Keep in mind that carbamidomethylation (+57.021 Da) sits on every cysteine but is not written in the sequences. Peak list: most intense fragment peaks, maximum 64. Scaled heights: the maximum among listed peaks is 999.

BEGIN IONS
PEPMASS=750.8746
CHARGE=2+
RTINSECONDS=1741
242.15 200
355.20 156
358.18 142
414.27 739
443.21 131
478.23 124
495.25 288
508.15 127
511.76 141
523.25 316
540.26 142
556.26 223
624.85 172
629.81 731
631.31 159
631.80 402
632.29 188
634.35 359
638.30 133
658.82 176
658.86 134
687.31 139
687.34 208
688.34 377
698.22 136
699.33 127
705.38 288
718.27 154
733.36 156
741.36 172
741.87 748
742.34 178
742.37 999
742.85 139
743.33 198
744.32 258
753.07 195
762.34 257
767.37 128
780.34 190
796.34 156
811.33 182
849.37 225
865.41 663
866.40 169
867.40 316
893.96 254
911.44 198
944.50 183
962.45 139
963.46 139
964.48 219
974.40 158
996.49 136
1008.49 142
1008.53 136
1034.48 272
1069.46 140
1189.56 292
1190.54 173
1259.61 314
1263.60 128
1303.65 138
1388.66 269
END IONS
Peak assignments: 242.15 b2 | 414.27 y4 | 634.35 y6 | 705.38 y7 | 741.87 p-H2O++ | 742.37 p-NH3++ | 849.37 b8-H2O | 865.41 y8 | 867.40 b8 | 964.48 y9 | 1069.46 b10-H2O | 1259.61 y12
Call: IQPTN[Ammonia-loss]VCAGYPLGK
Confidence: 0.35
Other possibilities: something unlisted - 0.65
Observed mass: 1499.735 Da

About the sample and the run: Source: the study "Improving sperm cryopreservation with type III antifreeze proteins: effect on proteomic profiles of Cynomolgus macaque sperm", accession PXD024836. Conditions of this sample: organism: Macaca fascicularis; material: sperm. The enzyme used for digestion was trypsin. Instrument of acquisition: timsTOF Pro.